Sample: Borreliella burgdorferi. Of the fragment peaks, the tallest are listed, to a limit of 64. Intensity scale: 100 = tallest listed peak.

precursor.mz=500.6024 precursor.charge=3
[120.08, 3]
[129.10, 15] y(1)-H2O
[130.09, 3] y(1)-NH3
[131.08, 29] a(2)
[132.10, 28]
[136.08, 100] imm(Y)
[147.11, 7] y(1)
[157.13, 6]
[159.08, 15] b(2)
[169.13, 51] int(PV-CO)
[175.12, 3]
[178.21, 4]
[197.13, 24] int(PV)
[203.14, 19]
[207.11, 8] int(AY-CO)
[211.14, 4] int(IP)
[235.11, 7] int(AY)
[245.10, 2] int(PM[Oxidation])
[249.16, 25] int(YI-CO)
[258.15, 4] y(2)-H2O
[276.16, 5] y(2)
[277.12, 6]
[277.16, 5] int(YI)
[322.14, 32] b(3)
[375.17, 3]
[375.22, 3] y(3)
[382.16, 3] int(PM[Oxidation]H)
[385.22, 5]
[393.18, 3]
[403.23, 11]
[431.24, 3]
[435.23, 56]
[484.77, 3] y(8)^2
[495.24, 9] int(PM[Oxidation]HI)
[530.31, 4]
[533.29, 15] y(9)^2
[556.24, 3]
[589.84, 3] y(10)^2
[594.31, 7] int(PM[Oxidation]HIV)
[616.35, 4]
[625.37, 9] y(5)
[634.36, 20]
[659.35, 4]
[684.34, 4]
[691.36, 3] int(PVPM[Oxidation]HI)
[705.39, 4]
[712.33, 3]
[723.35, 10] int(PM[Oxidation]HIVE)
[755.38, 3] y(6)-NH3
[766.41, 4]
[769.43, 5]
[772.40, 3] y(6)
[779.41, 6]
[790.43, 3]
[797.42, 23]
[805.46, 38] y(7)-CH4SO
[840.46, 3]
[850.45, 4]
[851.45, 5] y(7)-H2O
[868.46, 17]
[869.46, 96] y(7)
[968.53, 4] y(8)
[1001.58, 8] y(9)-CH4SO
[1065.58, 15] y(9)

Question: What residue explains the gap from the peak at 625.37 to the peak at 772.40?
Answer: The spacing comes out at 147.03. That corresponds to methionine (M) with oxidation, residue mass 147.04.

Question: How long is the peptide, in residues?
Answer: Peptide length = 13 residues.

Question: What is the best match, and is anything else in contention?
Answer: SAYIPVPM[Oxidation]HIVEK (prob. 99%)

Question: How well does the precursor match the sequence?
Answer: Taking 500.6024 as the calculated m/z, the error equals 0.0 ppm.

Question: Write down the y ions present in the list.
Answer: y1, y2, y3, y5, y6, y7, y8, y9 and y10.

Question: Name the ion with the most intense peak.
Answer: Ion: imm(Y). m/z: 136.08. Corresponds to the immonium ion of tyrosine.

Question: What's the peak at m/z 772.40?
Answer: Ion: y(6). m/z: 772.40. Corresponds to the last 6 residues (MHIVEK), charge 1+.